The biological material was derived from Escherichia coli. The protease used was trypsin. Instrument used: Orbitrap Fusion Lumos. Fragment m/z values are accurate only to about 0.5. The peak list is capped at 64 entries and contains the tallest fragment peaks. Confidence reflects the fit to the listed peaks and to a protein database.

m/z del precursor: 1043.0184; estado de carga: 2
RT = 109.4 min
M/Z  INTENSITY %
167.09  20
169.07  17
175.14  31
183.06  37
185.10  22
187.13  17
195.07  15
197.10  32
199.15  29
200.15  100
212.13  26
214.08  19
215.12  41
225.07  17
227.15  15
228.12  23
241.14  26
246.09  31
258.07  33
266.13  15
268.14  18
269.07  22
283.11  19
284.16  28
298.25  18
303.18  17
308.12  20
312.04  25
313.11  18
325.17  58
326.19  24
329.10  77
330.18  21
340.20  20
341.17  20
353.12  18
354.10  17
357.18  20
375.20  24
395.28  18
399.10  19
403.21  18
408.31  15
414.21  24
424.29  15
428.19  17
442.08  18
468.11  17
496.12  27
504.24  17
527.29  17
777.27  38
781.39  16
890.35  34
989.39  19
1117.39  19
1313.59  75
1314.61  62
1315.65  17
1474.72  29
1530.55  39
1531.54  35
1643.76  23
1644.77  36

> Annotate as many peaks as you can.
y1 +R = 175.14 | y2 +A = 246.09 | y3 +E = 375.20 | y4 +E = 504.24 | y7 +SGE = 777.27 | y8 +I = 890.35 | y9 +V = 989.39 | y10 +Q = 1117.39 | y12 +PV = 1313.59 | y14 +GC(+57.02) = 1530.55 | y15 +L = 1643.76 | b2 +AQ = 200.15 | b3 +E = 329.10 | b4 +I = 442.08 | y2-H2O = 228.12 | y3-H2O = 357.18 | b2-NH3 = 183.06 | b3-NH3 = 312.04 | b4-H2O = 424.29 | a4 = 414.21 | a5 = 527.29 | y12 M+1 = 1314.61 | y14 M+1 = 1531.54

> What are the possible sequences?
* AQEILGC(+57.02)PVQVISGEEEAR 99%